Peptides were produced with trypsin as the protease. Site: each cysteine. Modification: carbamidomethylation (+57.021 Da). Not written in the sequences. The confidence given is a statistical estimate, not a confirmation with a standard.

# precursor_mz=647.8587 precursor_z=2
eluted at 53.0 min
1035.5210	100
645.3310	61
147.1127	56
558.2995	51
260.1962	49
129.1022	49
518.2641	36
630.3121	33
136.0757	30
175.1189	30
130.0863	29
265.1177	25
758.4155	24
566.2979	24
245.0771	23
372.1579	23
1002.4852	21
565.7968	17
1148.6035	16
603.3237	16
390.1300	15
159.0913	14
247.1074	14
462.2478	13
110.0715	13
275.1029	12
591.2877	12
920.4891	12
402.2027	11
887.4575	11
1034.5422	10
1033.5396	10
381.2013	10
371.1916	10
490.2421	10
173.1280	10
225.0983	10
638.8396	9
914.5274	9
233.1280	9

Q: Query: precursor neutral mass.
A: 1293.703 Da, obtained as 2 × (m/z − 1.00728).

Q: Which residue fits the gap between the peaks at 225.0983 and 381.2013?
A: It works out to 156.1030, which fits arginine (R) (residue mass 156.1011).

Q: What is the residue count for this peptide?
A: Peptide length = 11 residues.

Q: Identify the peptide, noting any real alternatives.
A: SHRPVTLEDLK
Chance of being right: 99%

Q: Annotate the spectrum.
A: [(147.1127, "y1"), (260.1962, "y2"), (914.5274, "y8"), (225.0983, "b2"), (381.2013, "b3"), (920.4891, "b8"), (1035.5210, "b9"), (518.2641, "b9^2"), (1148.6035, "b10"), (129.1022, "y1-18"), (130.0863, "y1-17"), (565.7968, "b10-18^2"), (566.2979, "b10-17^2"), (245.0771, "int ED"), (110.0715, "imm H")]

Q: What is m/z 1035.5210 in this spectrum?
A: The ion at m/z 1035.5210 is b9, corresponding to the first 9 residues (SHRPVTLED), charge 1+.

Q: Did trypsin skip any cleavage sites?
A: Missed cleavages: none.

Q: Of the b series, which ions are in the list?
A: b2, b3, b8, b9 and b10.

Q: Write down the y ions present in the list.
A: y1, y2 and y8.